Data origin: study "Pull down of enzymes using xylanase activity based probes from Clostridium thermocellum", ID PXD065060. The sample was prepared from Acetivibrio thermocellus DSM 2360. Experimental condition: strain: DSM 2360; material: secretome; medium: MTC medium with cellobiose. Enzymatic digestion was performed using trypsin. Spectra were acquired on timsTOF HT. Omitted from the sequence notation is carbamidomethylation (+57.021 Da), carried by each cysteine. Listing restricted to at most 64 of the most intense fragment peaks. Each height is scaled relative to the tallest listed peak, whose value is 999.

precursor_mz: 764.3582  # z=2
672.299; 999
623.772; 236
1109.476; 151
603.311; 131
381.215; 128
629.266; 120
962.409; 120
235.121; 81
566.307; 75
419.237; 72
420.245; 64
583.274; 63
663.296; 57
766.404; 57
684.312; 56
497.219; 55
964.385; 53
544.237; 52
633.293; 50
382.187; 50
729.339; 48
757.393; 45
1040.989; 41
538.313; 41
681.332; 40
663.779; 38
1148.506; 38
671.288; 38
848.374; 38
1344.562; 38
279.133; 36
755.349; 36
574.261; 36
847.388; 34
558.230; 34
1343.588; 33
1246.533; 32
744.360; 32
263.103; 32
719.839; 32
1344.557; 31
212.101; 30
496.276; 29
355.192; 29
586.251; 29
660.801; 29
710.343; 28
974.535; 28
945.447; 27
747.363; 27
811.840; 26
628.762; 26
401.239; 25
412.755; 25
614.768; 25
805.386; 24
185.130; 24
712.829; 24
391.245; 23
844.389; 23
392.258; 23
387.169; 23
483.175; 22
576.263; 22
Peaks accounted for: 672.299 is y11++, 623.772 is y10++, 1109.476 is y9+, 381.215 is y3+, 962.409 is y8+, 235.121 is int(PH), 566.307 is b5+, 419.237 is b4+, 583.274 is y5+, 663.296 is y11-H2O++, 684.312 is y6+, 382.187 is int(PHF), 538.313 is a5+, 681.332 is b6+, 663.779 is y11-NH3++, 755.349 is parent-H2O++, 574.261 is b10++, 847.388 is y7+, 1343.588 is y11+, 1246.533 is y10+, 263.103 is int(FD), 719.839 is y12-H2O++, 945.447 is b8+, 614.768 is y10-H2O++, 185.130 is b2+, 391.245 is a4+, 844.389 is b7+
Candidate sequences:
#1 ALPHFDYTSDFSK, probability 0.99
Molecular formula: C71H98N16O22 | Monoisotopic mass: 1526.7042 Da | Intensity explained: 64% | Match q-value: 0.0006 | From protein: Beta-xylanase (Cthe_0912, A3DDW7) | Location: 1033-1045 | Precursor neutral mass: 1526.702 Da